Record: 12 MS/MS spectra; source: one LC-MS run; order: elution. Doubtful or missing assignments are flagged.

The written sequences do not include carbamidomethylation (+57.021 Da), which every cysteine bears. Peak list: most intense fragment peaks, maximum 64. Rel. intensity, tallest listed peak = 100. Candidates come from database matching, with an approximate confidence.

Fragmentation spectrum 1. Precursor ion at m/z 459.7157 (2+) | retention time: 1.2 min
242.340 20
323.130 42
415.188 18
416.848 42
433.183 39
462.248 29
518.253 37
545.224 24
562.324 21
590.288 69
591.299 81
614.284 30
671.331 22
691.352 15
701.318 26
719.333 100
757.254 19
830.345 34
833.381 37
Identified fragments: y(5) (590.288); y(6) +E (719.333); y(6)-18 (701.318); y(7)-18^2 (415.188)
Peptide call: AQEETNAR (highly likely)
PTMs: none
Molecular formula: C35H59N13O16
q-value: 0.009

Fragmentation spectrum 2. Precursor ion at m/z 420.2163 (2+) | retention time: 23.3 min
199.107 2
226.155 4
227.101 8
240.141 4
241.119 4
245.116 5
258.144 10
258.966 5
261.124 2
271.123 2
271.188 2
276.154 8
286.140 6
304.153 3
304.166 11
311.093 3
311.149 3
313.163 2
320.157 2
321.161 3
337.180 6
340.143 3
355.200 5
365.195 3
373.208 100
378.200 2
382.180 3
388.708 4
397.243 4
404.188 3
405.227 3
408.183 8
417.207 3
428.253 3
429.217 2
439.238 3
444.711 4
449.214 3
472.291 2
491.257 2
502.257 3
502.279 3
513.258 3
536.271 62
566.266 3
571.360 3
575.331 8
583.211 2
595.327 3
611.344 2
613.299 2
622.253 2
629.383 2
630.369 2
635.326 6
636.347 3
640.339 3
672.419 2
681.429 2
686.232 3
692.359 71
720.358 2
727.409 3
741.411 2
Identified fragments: y(2) +EK (276.154); y(3) +P (373.208); y(4) +Y (536.271); y(6) +GV (692.359); b(3) +FGV (304.166); y(2)-18 (258.144); y(3)-18 (355.200); b(4)-18 (449.214); internal-PE-28 (199.107); internal-PE (227.101); internal-YP (261.124)
Peptide call: FGVYPEK (highly likely)
PTMs: none
Molecular formula: C41H58N8O11
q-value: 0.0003

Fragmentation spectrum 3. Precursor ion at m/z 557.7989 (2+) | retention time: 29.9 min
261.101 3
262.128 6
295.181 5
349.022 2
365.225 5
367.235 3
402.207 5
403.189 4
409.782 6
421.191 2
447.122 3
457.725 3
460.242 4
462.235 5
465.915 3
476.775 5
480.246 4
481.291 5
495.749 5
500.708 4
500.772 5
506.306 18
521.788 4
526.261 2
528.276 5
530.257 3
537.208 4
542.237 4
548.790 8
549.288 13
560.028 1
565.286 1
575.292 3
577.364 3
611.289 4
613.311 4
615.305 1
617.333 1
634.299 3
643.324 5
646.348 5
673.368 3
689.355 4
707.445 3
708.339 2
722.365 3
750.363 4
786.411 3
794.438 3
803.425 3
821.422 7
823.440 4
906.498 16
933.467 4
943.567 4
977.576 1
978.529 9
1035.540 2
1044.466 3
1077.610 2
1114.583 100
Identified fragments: y(3) +AFK (365.225); y(4) +D (480.246); y(6) +IE (722.365); y(8) +AL (906.498); b(5) (506.306); b(7) +ED (750.363); b(8) +A (821.422); y(4)-18 (462.235); b(3)-18 (262.128); b(6)-18 (617.333); b(8)-18^2 (402.207); precursor-18^2 (548.790); precursor-17^2 (549.288); precursor (1114.583)
Peptide call: HAALIEDAFK (almost certain)
PTMs: none
Molecular formula: C51H79N13O15
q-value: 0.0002

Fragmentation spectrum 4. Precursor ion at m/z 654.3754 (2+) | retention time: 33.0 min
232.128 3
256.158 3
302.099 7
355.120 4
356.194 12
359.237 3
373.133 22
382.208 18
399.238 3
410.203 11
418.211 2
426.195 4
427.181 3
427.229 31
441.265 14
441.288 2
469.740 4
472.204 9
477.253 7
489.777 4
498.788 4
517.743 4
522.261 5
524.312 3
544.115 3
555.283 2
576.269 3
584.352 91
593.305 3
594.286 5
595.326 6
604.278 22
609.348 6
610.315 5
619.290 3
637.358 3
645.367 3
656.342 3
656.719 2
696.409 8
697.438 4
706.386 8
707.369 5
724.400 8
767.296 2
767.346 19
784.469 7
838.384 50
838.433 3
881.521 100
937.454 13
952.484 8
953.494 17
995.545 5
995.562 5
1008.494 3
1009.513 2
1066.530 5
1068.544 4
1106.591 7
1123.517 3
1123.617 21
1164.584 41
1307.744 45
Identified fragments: y(3) +ALR (359.237); y(5) +PQ (584.352); y(6) +I (697.438); y(7) +S (784.469); y(8) +P (881.521); y(8)^2 (441.265); y(9) +N (995.562); y(11) +AG (1123.617); b(5) (427.229); b(8) +PSI (724.400); y(9)-17^2 (489.777); y(11)-17 (1106.591); b(5)-17 (410.203); b(7)-18 (593.305); b(7)-17 (594.286); b(8)-18 (706.386); b(8)-17 (707.369); a(5) (399.238); a(8) (696.409); precursor-18^2 (645.367); precursor (1307.744); internal-LAGN (356.194)
Peptide call: ALAGNPSIPQALR (almost certain)
PTMs: none
Molecular formula: C57H98N18O17
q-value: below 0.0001
Another precursor seems to contribute: DADAVAYWDAGR, 2+, precursor 655.29. Ions: b(3) (302.099); b(4) (373.133); b(5) (472.204); y(6) (767.346); y(7) (838.384); y(8) (937.454); y(9) (1008.494); y(10) (1123.517)

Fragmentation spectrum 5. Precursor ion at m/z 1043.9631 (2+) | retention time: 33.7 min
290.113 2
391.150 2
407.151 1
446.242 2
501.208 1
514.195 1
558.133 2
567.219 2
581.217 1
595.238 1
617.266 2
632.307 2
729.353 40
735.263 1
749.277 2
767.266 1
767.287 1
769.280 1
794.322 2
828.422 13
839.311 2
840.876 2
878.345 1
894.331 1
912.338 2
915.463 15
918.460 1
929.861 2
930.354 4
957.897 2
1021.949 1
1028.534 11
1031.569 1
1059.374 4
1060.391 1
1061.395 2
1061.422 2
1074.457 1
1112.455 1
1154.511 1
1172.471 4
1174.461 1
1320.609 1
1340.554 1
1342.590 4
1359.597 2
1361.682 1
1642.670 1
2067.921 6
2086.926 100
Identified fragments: y(4) (446.242); y(6) +AD (632.307); y(7) +P (729.353); y(8) +V (828.422); y(9) +S (915.463); y(10) +I (1028.534); b(6) (595.238); b(8) +DG (767.287); b(9) +Y (930.354); b(10) +E (1059.374); b(11) +I (1172.471); b(3)-18 (290.113); b(8)-18 (749.277); b(9)-18 (912.338); b(13)-18 (1340.554); precursor (2086.926)
Peptide call: SGYTGEDGYEISVPADAAER (highly likely)
PTMs: none
Molecular formula: C88H131N23O36
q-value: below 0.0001

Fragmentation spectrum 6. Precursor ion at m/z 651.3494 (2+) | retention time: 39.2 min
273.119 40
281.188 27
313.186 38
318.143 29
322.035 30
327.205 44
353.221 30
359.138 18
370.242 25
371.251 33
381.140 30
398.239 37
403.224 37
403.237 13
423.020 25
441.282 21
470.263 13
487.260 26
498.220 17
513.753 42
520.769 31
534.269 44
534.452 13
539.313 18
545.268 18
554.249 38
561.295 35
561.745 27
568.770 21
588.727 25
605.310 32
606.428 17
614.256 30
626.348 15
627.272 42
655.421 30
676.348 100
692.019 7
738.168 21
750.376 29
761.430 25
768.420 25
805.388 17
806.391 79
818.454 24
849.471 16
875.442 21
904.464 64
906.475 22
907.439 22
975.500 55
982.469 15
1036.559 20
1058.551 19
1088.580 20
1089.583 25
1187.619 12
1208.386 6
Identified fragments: y(3) +IDR (403.224); y(4) +M (534.269); y(5) +A (605.310); y(6) +A (676.348); y(7) +E (805.388); y(8) +V (904.464); y(9) +A (975.500); y(10) +L (1088.580); b(4) (327.205); b(5) +A (398.239); b(7) +VE (626.348); b(9) +AA (768.420); y(2)-17 (273.119); y(10) isotope (1089.583)
Peptide call: AAALAVEAAMIDR (almost certain)
PTMs: none
Molecular formula: C55H96N16O18S
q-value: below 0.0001

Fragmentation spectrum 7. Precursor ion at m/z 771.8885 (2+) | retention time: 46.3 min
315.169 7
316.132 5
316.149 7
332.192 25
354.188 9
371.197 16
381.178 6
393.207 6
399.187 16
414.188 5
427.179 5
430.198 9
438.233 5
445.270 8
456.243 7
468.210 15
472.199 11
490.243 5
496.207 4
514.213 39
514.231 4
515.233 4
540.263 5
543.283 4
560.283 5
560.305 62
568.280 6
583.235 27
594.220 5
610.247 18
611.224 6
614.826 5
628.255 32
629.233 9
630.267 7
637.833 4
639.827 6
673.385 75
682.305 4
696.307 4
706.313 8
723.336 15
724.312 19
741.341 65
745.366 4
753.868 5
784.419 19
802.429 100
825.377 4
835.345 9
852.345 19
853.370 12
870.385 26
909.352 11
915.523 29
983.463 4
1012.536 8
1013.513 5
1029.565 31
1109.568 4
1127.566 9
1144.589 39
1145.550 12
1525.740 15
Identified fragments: y(3) +NAK (332.192); y(4) +L (445.270); y(5) +D (560.305); y(6) +I (673.385); y(7) +E (802.429); y(8) +L (915.523); y(9) +N (1029.565); y(10) +D (1144.589); b(4) (399.187); b(5) +D (514.213); b(6) +N (628.255); b(7) +L (741.341); b(8) +E (870.385); b(9) +I (983.463); y(3)-17 (315.169); y(5)-17 (543.283); y(7)-18 (784.419); y(7)-17^2 (393.207); y(9)-17 (1012.536); y(10)-17 (1127.566); b(4)-18 (381.178); b(5)-18 (496.207); b(6)-18 (610.247); b(6)-17 (611.224); b(7)-18 (723.336); b(7)-17 (724.312); b(8)-17 (853.370); internal-SLD (316.149); internal-LDNL (456.243)
Peptide call: (pyro)-QSSLDNLEIDLNAK (almost certain)
PTMs: cyclisation to pyroglutamate on the N-terminus
Molecular formula: C65H107N17O26
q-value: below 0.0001

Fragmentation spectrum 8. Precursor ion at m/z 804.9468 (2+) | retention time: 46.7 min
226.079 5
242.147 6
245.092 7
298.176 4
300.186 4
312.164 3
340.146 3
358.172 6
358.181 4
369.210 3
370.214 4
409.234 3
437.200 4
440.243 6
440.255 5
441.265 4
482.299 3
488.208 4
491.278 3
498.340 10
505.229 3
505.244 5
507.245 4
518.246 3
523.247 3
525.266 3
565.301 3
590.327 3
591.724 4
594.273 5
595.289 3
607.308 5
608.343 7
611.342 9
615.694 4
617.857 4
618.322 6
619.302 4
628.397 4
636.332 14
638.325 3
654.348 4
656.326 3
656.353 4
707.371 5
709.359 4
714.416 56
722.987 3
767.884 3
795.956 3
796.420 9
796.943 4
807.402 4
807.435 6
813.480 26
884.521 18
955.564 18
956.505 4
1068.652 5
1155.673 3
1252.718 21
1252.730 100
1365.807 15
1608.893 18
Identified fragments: y(4) (498.340); y(6) +SE (714.416); y(7) +V (813.480); y(8) +A (884.521); y(9) +A (955.564); y(10) +I (1068.652); y(11) +S (1155.673); y(12) +P (1252.730); y(13) +L (1365.807); b(6) (654.348); b(8) +AA (796.420); y(12)-18^2 (617.857); b(4)-17 (437.200); b(5)-18 (523.247); b(6)-18 (636.332); b(7)-18 (707.371); precursor-18^2 (795.956); precursor (1608.893); internal-LPS (298.176)
Peptide call: ENLPSIAAVSEPILR (almost certain)
PTMs: none
Molecular formula: C71H121N19O23
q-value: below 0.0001

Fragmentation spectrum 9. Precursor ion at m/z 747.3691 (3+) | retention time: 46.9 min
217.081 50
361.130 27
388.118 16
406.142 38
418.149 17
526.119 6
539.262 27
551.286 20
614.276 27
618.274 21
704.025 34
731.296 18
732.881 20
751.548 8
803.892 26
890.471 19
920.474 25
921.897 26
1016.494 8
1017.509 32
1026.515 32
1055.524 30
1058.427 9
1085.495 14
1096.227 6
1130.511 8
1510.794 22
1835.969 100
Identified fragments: y(18) (1835.969); y(20)^2 +DT (1026.515); b(8) (731.296); y(20)-18^2 (1017.509)
Peptide call: MGDTGPTAADLVNTLDHAELAK (about even)

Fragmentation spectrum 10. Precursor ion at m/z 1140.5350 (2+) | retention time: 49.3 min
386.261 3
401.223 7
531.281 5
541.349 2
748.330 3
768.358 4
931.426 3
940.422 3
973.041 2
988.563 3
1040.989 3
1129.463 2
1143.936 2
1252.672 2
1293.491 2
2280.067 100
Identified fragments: y(5) (541.349); y(9) (988.563); y(11) +TY (1252.672); y(16)^2 (940.422); b(4) (401.223); b(10) (1129.463); y(16)-18^2 (931.426); b(7)-18 (748.330); precursor (2280.067)
Peptide call: GFPVYSDDM(ox)TYNGLYGVLPR (highly likely)
PTMs: oxidation on M9
Molecular formula: C104H150N24O32S
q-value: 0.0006

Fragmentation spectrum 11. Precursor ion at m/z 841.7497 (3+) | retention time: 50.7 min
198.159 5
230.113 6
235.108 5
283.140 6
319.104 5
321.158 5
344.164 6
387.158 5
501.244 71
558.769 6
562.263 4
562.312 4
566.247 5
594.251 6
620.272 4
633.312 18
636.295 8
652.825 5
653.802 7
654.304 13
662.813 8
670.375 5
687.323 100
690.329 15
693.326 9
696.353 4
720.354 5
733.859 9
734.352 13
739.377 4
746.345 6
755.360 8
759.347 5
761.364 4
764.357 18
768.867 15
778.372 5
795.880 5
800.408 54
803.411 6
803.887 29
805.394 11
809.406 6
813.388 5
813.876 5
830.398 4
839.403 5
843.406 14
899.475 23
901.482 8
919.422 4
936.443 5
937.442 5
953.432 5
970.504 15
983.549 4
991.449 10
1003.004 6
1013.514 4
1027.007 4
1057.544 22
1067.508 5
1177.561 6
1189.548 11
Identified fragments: y(5) (501.244); y(6) +W (687.323); y(6)^2 (344.164); y(7) +L (800.408); y(8) +V (899.475); y(9) +A (970.504); y(10) +S (1057.544); b(2) +AY (235.108); b(6) (636.295); b(7) +G (693.326); b(8) +A (764.357); b(10) +AT (936.443); y(4)-17 (387.158); b(8)-18 (746.345); b(10)-17 (919.422); internal-TGA (230.113); b(10) isotope (937.442)
Peptide call: AYVSNTGAATTWTAASAVLWPGDGR (highly likely)
PTMs: none
Molecular formula: C112H167N31O36
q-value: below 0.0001

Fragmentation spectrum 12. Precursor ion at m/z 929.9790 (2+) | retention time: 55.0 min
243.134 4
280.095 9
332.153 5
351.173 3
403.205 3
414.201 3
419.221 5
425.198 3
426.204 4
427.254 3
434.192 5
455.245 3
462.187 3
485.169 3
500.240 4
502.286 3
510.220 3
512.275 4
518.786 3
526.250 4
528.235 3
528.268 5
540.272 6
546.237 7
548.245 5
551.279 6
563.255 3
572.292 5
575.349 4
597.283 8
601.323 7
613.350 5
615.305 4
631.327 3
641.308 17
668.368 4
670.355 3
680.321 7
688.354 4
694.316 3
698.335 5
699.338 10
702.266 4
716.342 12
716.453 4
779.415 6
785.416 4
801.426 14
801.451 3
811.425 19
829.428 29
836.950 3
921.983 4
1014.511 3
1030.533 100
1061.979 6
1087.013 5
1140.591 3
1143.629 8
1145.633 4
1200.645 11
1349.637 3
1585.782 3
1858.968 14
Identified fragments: y(5) (575.349); y(9) (1030.533); y(10) +L (1143.629); y(11) +G (1200.645); b(5) (546.237); b(7) +LG (716.342); b(8) +L (829.428); b(15) (1585.782); y(7)-17 (801.426); b(5)-18 (528.235); b(6)-18 (641.308); b(7)-18 (698.335); b(8)-18 (811.425); a(7) (688.354); internal-LE (243.134)
Peptide call: TSLEDLGLPDWGTLSVR (highly likely)
PTMs: none
Molecular formula: C82H131N21O28
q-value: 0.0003

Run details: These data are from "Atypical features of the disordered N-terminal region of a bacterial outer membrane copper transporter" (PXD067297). Origin (species): Caulobacter vibrioides NA1000. Recorded for this sample: strain: NA1000; medium: PYE. The peptides result from digestion with trypsin. Instrument of acquisition: timsTOF Pro.